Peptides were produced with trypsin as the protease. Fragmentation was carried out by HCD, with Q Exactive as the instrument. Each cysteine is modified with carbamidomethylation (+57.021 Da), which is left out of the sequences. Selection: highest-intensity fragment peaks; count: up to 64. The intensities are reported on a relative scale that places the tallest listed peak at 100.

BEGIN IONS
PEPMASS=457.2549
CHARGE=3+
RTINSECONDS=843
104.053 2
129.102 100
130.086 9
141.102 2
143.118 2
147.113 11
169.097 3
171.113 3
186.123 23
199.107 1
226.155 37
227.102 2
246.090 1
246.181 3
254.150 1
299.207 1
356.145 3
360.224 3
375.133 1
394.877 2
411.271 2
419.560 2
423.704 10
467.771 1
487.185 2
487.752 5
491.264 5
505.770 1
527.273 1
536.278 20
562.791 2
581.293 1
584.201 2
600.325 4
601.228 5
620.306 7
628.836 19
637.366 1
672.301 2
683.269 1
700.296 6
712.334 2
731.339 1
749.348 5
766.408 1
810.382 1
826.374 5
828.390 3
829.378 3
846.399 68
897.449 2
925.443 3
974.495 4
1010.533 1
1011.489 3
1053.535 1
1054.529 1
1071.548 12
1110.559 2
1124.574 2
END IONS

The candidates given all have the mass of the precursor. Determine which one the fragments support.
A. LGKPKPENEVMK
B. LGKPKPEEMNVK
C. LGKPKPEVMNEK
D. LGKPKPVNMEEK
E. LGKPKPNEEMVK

LGKPKPEEMNVK, listed as B. The matched b and y ions number 13 for A, 20 for B, 13 for C, 12 for D and 15 for E.

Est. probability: 99%
Fragment assignments: 147.11 -> y1 | 246.18 -> y2 | 360.22 -> y3 | 491.26 -> y4 | 620.31 -> y5 | 749.35 -> y6 | 846.40 -> y7 | 423.70 -> y7(2+) | 974.50 -> y8 | 487.75 -> y8(2+) | 1071.55 -> y9 | 536.28 -> y9(2+) | 600.33 -> y10(2+) | 628.84 -> y11(2+) | 419.56 -> y11(3+) | 171.11 -> b2 | 299.21 -> b3 | 1010.53 -> b9 | 505.77 -> b9(2+) | 1124.57 -> b10 | 562.79 -> b10(2+) | 129.10 -> y1-H2O | 130.09 -> y1-NH3 | 731.34 -> y6-H2O | 828.39 -> y7-H2O | 829.38 -> y7-NH3 | 1053.54 -> y9-H2O | 1054.53 -> y9-NH3 | 527.27 -> y9-H2O(2+) | 141.10 -> b3-H2O(2+) | 143.12 -> a2 | 186.12 -> internal GK | 199.11 -> internal PE-CO | 226.16 -> internal KP | 227.10 -> internal PE | 246.09 -> internal MN | 356.15 -> internal PEE | 375.13 -> internal EMN | 411.27 -> internal GKPK | 487.19 -> internal PEEM | 581.29 -> internal PKPEE | 601.23 -> internal PEEMN | 700.30 -> internal PEEMNV | 712.33 -> internal PKPEEM | 104.05 -> imm(M)